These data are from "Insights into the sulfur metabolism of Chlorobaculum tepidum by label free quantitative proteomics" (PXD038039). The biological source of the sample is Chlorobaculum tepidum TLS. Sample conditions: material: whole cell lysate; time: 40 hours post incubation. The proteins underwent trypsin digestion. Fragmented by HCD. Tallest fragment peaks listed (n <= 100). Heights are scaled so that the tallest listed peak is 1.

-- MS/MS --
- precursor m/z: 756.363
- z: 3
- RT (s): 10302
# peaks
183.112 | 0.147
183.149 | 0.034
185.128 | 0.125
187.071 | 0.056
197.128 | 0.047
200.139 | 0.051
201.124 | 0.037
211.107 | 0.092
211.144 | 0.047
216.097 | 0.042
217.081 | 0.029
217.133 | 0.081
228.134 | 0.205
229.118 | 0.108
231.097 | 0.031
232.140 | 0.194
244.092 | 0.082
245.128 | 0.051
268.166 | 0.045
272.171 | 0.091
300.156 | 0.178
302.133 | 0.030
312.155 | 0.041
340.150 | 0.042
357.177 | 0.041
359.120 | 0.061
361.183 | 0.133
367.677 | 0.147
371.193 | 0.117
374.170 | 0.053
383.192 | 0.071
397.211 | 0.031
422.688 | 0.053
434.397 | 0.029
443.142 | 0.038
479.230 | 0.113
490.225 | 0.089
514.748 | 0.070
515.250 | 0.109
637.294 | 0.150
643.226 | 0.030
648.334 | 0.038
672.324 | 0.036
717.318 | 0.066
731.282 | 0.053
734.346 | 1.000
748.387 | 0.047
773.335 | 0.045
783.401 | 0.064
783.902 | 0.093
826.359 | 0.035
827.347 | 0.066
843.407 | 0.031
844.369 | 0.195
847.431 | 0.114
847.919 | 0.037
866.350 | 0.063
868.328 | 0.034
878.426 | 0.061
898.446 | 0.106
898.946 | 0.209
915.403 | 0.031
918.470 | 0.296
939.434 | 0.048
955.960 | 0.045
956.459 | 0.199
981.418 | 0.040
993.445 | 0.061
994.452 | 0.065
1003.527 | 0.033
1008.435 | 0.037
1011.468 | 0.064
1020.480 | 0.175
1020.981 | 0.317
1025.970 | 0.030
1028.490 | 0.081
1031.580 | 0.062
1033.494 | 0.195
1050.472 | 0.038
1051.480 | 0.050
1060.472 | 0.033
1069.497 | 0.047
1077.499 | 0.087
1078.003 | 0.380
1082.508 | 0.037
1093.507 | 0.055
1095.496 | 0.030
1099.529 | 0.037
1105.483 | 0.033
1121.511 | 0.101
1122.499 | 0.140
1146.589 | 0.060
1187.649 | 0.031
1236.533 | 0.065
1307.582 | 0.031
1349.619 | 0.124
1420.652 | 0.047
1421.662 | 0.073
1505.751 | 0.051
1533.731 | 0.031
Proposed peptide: none found